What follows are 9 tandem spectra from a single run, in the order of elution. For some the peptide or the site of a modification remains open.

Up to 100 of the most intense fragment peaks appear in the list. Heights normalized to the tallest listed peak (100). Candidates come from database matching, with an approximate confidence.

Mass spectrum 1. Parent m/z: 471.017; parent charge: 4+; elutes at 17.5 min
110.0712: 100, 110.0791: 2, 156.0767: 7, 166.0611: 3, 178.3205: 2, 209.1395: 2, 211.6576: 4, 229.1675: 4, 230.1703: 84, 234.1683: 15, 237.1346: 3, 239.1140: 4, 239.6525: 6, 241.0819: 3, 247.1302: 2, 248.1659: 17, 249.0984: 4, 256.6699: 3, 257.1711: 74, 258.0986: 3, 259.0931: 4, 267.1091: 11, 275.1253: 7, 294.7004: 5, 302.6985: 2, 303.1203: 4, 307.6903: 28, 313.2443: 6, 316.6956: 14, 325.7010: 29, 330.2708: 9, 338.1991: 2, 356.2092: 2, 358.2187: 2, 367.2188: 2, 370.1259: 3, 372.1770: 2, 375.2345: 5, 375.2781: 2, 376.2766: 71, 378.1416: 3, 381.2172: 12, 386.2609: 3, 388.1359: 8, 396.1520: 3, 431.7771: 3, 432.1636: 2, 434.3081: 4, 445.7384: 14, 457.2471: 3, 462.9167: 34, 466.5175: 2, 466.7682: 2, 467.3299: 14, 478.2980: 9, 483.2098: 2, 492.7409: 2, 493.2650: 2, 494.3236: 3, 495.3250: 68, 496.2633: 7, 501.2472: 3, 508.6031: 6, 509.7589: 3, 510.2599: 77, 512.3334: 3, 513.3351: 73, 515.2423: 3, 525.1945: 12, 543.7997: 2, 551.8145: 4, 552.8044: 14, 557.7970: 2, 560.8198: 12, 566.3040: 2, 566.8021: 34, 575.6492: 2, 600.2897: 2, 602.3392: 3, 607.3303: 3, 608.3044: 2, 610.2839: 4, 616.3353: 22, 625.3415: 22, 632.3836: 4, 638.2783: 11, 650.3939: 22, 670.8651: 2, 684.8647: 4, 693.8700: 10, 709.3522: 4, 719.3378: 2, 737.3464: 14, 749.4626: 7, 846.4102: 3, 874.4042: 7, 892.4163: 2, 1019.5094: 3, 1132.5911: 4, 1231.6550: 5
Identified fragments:
376.2766,y1 +K[TMT6plex]
513.3351,y2 +H
257.1711,y2^2+
650.3939,y3 +H
325.7010,y3^2+
749.4626,y4 +V
375.2345,y4^2+
431.7771,y5^2+ +I
560.8198,y7^2+ +EE
625.3415,y8^2+ +E
693.8700,y9^2+ +H
462.9167,y9^3+
508.6031,y10^3+ +H
495.3250,b2 +K[TMT6plex]H
248.1659,b2^2+
632.3836,b3 +H
316.6956,b3^2+
381.2172,b4^2+ +E
445.7384,b5^2+ +E
1019.5094,b6 +E
510.2599,b6^2+
1132.5911,b7 +I
566.8021,b7^2+
1231.6550,b8 +V
616.3353,b8^2+
684.8647,b9^2+ +H
551.8145,y7-H2O^2+
478.2980,b2-NH3
239.6525,b2-NH3^2+
307.6903,b3-H2O^2+
557.7970,b7-H2O^2+
607.3303,b8-H2O^2+
330.2708,a1
467.3299,a2
466.5175,prec-H2O^4+
209.1395,internal-VH-CO
237.1346,internal-VH
239.1140,internal-HE-CO
241.0819,internal-EE-H2O
247.1302,internal-HH-CO
249.0984,internal-HE-H2O
259.0931,internal-EE
267.1091,internal-HE
275.1253,internal-HH
370.1259,internal-EEE-H2O
372.1770,internal-EEI
378.1416,internal-HEE-H2O
388.1359,internal-EEE
396.1520,internal-HEE
525.1945,internal-HEEE
110.0712,imm(H)
230.1703,intact tag
466.7682,prec-H2O^4+ 13C
Rank 1: K[TMT6plex]HHEEEIVHHK[TMT6plex]
Conf.: likely
Other candidates: [TMT6plex]-KHHEEEIVHHK[TMT6plex], unlikely
Positional isomers that this scan does not fully resolve.

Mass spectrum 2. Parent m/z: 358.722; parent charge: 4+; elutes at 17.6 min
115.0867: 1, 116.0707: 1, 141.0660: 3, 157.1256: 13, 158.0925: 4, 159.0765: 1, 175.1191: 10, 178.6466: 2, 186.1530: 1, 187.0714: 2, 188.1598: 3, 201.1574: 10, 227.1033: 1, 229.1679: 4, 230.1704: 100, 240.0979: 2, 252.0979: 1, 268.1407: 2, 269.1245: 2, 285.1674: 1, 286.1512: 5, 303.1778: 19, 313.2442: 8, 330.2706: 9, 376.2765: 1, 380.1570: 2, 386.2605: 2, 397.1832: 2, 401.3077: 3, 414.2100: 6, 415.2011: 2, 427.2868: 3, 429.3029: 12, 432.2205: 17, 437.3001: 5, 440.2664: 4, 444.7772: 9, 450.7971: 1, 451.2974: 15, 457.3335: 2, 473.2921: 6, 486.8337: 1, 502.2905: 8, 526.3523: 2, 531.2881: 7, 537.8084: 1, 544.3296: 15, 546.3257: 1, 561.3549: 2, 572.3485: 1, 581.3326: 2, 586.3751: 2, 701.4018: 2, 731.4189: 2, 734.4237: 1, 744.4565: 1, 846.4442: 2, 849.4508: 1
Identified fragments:
175.1191,y1 +R
303.1778,y2 +Q
432.2205,y3 +E
531.2881,y4 +V
444.7772,y5^2+ +K[TMT6plex]
502.2905,y6^2+ +D
537.8084,y7^2+ +A
429.3029,b2 +K[TMT6plex]A
544.3296,b3 +D
451.2974,b4^2+ +K[TMT6plex]
158.0925,y1-NH3
285.1674,y2-H2O
286.1512,y2-NH3
414.2100,y3-H2O
330.2706,a1
401.3077,a2
159.0765,internal-AD-CO
187.0714,internal-AD
457.3335,internal-K[TMT6plex]V
473.2921,internal-DK[TMT6plex]
586.3751,internal-K[TMT6plex]VE
701.4018,internal-DK[TMT6plex]VE
230.1704,intact tag
Rank 1: K[TMT6plex]ADK[TMT6plex]VEQR
Conf.: probable

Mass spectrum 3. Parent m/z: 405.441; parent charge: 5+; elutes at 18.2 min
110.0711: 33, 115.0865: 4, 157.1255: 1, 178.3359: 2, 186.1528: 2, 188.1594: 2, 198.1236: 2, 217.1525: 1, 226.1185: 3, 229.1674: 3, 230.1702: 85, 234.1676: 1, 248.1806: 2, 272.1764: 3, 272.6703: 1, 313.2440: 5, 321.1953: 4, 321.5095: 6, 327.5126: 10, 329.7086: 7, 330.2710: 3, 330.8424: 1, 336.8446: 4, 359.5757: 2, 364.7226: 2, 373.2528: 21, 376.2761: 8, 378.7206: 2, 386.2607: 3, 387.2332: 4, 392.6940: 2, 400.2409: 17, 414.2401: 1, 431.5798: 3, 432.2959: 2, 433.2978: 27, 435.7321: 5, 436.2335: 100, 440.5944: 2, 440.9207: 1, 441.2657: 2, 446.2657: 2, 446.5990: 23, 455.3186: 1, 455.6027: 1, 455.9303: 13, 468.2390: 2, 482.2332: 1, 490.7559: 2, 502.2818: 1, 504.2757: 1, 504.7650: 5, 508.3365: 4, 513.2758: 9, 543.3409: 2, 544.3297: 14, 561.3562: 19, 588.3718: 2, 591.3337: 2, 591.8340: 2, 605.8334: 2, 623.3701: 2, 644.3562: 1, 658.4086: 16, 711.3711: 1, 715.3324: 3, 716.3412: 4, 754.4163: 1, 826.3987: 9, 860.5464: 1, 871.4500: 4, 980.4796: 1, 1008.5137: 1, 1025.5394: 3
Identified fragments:
376.2761,y1 +K[TMT6plex]
433.2978,y2 +G
217.1525,y2^2+
561.3562,y3 +Q
658.4086,y4 +P
329.7086,y4^2+
508.3365,y5^2+ +K[TMT6plex]
378.7206,b7^2+
436.2335,b8^2+ +D
1008.5137,b9 +H
504.7650,b9^2+
336.8446,b9^3+
455.9303,b10^3+ +K[TMT6plex]
544.3297,y3-NH3
272.6703,y3-NH3^2+
321.1953,y4-NH3^2+
198.1236,internal-PQ-CO
226.1185,internal-PQ
455.3186,internal-K[TMT6plex]P
110.0711,imm(H)
230.1702,intact tag
Rank 1: [TMT6plex]-GGR[Dimethyl]GGGGDHK[TMT6plex]PQGK[TMT6plex]
Conf.: likely

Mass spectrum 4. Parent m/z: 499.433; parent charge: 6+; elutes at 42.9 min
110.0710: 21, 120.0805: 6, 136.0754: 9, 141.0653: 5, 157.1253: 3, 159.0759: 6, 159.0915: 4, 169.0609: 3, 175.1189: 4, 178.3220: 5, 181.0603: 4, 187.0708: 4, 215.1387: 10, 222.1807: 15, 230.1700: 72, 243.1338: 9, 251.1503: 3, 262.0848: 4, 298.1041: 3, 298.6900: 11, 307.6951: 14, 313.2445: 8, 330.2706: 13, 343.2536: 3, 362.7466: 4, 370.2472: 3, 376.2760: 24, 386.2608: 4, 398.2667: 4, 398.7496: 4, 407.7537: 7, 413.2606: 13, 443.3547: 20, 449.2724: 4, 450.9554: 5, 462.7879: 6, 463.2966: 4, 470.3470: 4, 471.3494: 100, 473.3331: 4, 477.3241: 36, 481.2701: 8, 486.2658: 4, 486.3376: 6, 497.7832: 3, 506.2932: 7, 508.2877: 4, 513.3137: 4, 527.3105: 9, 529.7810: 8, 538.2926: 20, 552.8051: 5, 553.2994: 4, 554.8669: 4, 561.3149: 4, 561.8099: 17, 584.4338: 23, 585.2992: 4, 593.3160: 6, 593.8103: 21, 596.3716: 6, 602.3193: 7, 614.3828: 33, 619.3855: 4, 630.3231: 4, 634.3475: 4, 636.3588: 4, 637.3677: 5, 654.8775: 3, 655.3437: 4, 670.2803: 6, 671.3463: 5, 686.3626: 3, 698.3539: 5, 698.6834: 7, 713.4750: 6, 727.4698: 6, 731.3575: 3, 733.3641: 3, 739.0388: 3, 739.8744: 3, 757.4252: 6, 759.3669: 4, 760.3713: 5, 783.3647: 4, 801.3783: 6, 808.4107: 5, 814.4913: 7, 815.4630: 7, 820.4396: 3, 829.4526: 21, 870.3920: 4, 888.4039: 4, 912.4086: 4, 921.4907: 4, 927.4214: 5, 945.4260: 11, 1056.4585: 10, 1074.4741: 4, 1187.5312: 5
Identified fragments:
376.2760,y1 +K[TMT6plex]
477.3241,y2 +T
614.3828,y3 +H
307.6951,y3^2+
727.4698,y4 +I
814.4913,y5 +S
407.7537,y5^2+
481.2701,y6^2+ +M[Oxidation]
538.2926,y7^2+ +N
602.3193,y8^2+ +Q
739.8744,y11^2+ +SGM
698.3539,y16^3+
760.3713,y18^3+ +GE
471.3494,b2 +K[TMT6plex]L
584.4338,b3 +L
713.4750,b4 +E
636.3588,b9^2+
757.4252,b11^2+ +LE
829.4526,b13^2+ +SG
553.2994,b13^3+
596.3716,y3-H2O
298.6900,y3-H2O^2+
398.7496,y5-H2O^2+
449.2724,y6-CH4SO^2+
506.2932,y7-CH4SO^2+
529.7810,y7-NH3^2+
593.3160,y8-H2O^2+
593.8103,y8-NH3^2+
731.3575,y11-NH3^2+
820.4396,b13-H2O^2+
330.2706,a1
443.3547,a2
159.0759,internal-EG-CO
169.0609,internal-EG-H2O
187.0708,internal-EG
215.1387,internal-LE-CO
243.1338,internal-LE
251.1503,internal-IH
262.0848,internal-NM[Oxidation]
486.2658,internal-ESRL
110.0710,imm(H)
230.1700,intact tag
698.6834,y16^3+ 13C
Rank 1: K[TMT6plex]LLEGEESRLESGMQNM[Oxidation]SIHTK[TMT6plex]
Conf.: confident

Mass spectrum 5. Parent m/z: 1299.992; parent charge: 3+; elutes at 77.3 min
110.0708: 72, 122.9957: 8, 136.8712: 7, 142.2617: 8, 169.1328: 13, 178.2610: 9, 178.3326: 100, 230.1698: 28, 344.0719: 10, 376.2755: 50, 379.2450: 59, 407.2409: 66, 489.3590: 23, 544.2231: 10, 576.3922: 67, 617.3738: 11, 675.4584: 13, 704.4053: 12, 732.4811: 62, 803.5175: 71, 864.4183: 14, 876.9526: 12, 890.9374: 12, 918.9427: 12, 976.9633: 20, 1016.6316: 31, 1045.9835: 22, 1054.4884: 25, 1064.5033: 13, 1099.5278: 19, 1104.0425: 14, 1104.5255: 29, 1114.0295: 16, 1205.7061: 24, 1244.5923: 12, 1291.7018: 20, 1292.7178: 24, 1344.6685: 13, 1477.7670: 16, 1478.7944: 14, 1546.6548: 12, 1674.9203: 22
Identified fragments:
376.2755,y1 +K[TMT6plex]
489.3590,y2 +L
576.3922,y3 +S
675.4584,y4 +V
732.4811,y5 +G
803.5175,y6 +A
1016.6316,y8 +NV
1291.7018,y11 +SGM
407.2409,b4
617.3738,b6 +PL
704.4053,b7 +S
1244.5923,b11
918.9427,b17^2+
1054.4884,b20-H2O^2+
1104.0425,b21-H2O^2+
379.2450,a4
110.0708,imm(H)
230.1698,intact tag
Rank 1: LGVHPLSC[Carbamidomethyl]HGWVLGEHGDSSVPVWSGMNVAGVSLK[TMT6plex]
Conf.: probable

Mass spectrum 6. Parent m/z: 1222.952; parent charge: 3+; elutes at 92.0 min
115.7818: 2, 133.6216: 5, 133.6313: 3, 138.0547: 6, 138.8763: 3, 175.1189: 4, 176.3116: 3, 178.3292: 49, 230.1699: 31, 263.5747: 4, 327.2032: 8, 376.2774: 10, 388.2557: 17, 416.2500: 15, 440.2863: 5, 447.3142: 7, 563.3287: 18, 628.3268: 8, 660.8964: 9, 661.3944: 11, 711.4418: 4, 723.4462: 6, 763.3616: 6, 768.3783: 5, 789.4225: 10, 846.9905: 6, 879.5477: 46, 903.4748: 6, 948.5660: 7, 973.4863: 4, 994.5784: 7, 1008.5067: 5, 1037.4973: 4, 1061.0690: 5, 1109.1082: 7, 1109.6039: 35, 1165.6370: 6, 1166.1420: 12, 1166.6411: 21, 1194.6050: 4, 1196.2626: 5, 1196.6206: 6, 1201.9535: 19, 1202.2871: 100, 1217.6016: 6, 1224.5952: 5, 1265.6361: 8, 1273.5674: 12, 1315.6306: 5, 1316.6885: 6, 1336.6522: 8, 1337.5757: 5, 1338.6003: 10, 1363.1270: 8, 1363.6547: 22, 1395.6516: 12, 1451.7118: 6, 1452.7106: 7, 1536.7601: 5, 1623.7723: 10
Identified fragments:
376.2774,y1 +K[TMT6plex]
447.3142,y2 +A
723.4462,y4 +YL
879.5477,y6 +GV
440.2863,y6^2+
994.5784,y7 +N[Deamidated]
660.8964,y10^2+ +GLR
1109.1082,y18^2+
1165.6370,y19^2+ +L
416.2500,b1 +[TMT6plex]-W
763.3616,b4 +M[Oxidation]EA
1337.5757,b9
628.3268,b3-CH4SO
1273.5674,b9-CH4SO
388.2557,a1
230.1699,intact tag
661.3944,y10^2+ 13C
1166.1420,y19^2+ 13C
1166.6411,y19^2+ 13C2
Rank 1: [TMT6plex]-WM[Oxidation]EAC[Carbamidomethyl]LGEDLPPTTELEEGLRN[Deamidated]GVYLAK[TMT6plex]
Conf.: probable

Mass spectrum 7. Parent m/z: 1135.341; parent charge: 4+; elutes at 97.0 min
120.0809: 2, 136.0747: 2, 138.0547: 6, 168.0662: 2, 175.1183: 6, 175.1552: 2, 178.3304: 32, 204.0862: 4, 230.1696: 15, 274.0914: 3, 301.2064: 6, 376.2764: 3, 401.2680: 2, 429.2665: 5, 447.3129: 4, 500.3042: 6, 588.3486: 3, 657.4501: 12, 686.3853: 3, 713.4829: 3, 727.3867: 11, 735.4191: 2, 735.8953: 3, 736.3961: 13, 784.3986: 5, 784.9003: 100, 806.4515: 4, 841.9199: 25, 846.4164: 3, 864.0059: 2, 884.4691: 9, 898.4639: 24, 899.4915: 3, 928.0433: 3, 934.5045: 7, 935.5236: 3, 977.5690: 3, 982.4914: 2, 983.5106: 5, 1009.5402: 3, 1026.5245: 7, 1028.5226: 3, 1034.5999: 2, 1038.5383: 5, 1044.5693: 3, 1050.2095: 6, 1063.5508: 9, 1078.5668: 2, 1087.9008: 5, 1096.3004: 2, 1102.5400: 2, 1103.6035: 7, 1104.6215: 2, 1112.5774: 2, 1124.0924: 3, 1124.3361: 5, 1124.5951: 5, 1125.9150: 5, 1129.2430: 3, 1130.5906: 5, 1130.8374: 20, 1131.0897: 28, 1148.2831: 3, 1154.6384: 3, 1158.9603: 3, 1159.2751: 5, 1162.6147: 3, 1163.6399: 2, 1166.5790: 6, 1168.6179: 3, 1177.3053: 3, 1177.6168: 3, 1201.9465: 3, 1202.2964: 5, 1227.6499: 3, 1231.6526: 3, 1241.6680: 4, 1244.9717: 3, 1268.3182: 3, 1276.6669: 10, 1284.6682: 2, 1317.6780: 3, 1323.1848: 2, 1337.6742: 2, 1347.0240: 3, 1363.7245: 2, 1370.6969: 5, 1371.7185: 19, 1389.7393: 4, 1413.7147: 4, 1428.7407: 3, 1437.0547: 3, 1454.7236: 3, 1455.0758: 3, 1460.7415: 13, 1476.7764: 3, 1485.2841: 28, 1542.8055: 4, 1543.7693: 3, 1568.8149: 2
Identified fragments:
175.1183,y1 +R
588.3486,y5
735.4191,y6 +F
806.4515,y7 +A
934.5045,y8 +Q
1063.5508,y9 +E
1162.6147,y10 +V
1276.6669,y11 +N
1389.7393,y12 +I
1103.6035,y18^2+
1241.6680,y20^2+ +FE
1323.1848,y21^2+ +Y
1371.7185,y22^2+ +P
1485.2841,y24^2+ +NI
1542.8055,y25^2+ +N[Deamidated]
1284.6682,y29^3+
301.2064,b1 +[TMT6plex]-A
429.2665,b2 +Q
500.3042,b3 +A
686.3853,b4 +W
846.4164,b5 +C[Carbamidomethyl]
727.3867,b8^2+ +YSK[TMT6plex]
1568.8149,b9 +N[Deamidated]
784.9003,b9^2+
841.9199,b10^2+ +N
898.4639,b11^2+ +I
1028.5226,b13^2+ +PY
1166.5790,b15^2+ +FE
983.5106,b19^3+
1026.5245,b20^3+ +E
1050.2095,b21^3+ +A
1087.9008,b22^3+ +I
1125.9150,b23^3+ +N
1201.9465,b25^3+ +VE
1268.3182,b27^3+ +QA
1455.0758,b32^3+
1044.5693,y17-NH3^2+
1476.7764,y24-NH3^2+
401.2680,a2
1130.5906,prec-H2O^4+
1130.8374,prec-NH3^4+
120.0809,imm(F)
136.0747,imm(Y)
230.1696,intact tag
1131.0897,prec-NH3^4+ 13C
Rank 1: [TMT6plex]-AQAWC[Carbamidomethyl]YSK[TMT6plex]N[Deamidated]NIPYFETSAK[TMT6plex]EAINVEQAFQTIAR via the M+1 peak
Conf.: probable

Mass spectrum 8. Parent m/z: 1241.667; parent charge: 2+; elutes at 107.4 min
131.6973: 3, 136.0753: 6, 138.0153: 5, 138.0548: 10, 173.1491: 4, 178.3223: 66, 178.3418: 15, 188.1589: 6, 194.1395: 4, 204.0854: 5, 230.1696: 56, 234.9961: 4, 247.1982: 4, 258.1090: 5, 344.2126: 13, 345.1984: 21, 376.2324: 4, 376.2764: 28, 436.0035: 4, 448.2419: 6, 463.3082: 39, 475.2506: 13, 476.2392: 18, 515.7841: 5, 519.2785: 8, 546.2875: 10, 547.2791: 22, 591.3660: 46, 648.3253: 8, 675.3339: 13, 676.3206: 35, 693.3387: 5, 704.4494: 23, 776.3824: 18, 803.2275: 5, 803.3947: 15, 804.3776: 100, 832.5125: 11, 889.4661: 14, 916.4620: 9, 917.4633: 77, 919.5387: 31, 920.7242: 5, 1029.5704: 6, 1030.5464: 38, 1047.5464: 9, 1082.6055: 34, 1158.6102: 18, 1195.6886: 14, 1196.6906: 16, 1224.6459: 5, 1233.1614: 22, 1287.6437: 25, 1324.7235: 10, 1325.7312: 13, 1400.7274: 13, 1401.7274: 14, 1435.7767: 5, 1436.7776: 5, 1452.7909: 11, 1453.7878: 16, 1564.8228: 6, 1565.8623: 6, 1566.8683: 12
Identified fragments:
376.2764,y1 +K[TMT6plex]
463.3082,y2 +S
591.3660,y3 +Q
704.4494,y4 +I
832.5125,y5 +Q
919.5387,y6 +S
1082.6055,y7 +Y
1195.6886,y8 +I
1324.7235,y9 +E
1452.7909,y10 +Q
1565.8623,y11 +I
345.1984,b1 +[TMT6plex]-N[Deamidated]
476.2392,b2 +M
547.2791,b3 +A
676.3206,b4 +E
804.3776,b5 +Q
917.4633,b6 +I
1030.5464,b7 +I
1158.6102,b8 +Q
1287.6437,b9 +E
1400.7274,b10 +I
1435.7767,y10-NH3
448.2419,a2
519.2785,a3
648.3253,a4
776.3824,a5
889.4661,a6
1233.1614,prec-NH3^2+
258.1090,internal-EQ
136.0753,imm(Y)
230.1696,intact tag
1196.6906,y8 13C
1325.7312,y9 13C
1401.7274,b10 13C
1436.7776,y10-NH3 13C
1453.7878,y10 13C
Rank 1: [TMT6plex]-N[Deamidated]MAEQIIQEIYSQIQSK[TMT6plex]
Conf.: probable

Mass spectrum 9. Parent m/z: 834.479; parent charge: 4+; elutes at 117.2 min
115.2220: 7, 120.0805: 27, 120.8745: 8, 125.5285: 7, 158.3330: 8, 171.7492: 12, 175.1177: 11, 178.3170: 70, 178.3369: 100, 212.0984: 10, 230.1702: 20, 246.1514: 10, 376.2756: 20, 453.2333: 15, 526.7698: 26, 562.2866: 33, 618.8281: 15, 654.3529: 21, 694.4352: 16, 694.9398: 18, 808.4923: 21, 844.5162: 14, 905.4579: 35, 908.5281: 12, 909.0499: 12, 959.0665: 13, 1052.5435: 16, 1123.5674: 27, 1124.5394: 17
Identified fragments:
376.2756,y1 +K[TMT6plex]
694.4352,y9^2+
808.4923,y11^2+ +LN[Deamidated]
908.5281,y13^2+ +EA
905.4579,b7
1052.5435,b8 +F
1123.5674,b9 +A
120.0805,imm(F)
230.1702,intact tag
694.9398,y9^2+ 13C
Rank 1: [TMT6plex]-GPGTSFEFALAIVEALN[Deamidated]GK[TMT6plex]EVAAQVK[TMT6plex]
Conf.: probable

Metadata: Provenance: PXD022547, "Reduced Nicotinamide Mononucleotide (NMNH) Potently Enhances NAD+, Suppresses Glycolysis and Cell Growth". Sample: Homo sapiens. Digested with trypsin. Peptides were fragmented with HCD and the spectra were recorded on Orbitrap Fusion Lumos.